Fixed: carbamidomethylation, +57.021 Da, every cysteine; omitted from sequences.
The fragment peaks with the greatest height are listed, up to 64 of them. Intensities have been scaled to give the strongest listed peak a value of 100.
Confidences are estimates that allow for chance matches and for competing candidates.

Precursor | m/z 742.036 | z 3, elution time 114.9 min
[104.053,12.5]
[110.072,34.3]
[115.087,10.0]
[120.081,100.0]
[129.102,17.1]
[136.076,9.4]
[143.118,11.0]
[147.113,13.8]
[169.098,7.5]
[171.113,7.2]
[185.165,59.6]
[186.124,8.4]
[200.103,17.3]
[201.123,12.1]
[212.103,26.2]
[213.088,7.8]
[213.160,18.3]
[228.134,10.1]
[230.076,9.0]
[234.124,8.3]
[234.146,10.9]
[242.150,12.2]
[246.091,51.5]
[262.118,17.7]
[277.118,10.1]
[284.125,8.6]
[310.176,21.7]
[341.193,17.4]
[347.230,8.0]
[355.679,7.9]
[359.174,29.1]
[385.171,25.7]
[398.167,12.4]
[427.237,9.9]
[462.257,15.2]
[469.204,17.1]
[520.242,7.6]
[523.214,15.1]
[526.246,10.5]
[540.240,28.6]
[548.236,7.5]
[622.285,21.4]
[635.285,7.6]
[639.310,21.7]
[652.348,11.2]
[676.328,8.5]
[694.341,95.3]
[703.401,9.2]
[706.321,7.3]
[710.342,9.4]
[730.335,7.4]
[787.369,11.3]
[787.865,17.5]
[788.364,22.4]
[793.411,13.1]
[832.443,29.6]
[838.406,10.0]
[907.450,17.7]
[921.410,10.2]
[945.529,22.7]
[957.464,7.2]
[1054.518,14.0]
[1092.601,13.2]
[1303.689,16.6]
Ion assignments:
* 147.113 = y1
* 234.146 = y2
* 347.230 = y3
* 462.257 = y4
* 703.401 = y6
* 832.443 = y7
* 945.529 = y8
* 1092.601 = y9
* 1303.689 = y11
* 652.348 = y11 2+
* 246.091 = b2
* 359.174 = b3
* 635.285 = b5
* 706.321 = b6
* 921.410 = b8
* 129.102 = y1-H2O
* 104.053 = immonium M
* 120.081 = immonium F
Top candidate: MNIFEASQPNFLEQLDLSK (confidence 0.99)
PTMs: none
Elemental formula: C99H154N24O32S
Explained intensity: 34%
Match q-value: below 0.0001
Source protein: Thiazole synthase (thiG, O31618)
Residues: 47-65
Neutral mass: 2223.086 Da

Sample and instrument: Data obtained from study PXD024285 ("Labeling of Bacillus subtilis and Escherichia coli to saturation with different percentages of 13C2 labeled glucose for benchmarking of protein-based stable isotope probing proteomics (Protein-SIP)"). Organisms in this study: Escherichia coli and Bacillus subtilis subsp. subtilis 6051-HGW. Experimental condition: strain: ATCC 6051; material: cells; medium: Bacillus minimal medium with glucose; treatment: glucose-2-13C labeling; dose: 0% 13C2 glucose (natural abundance). Proteolysis was carried out with trypsin. Acquisition: HCD on Q Exactive Plus.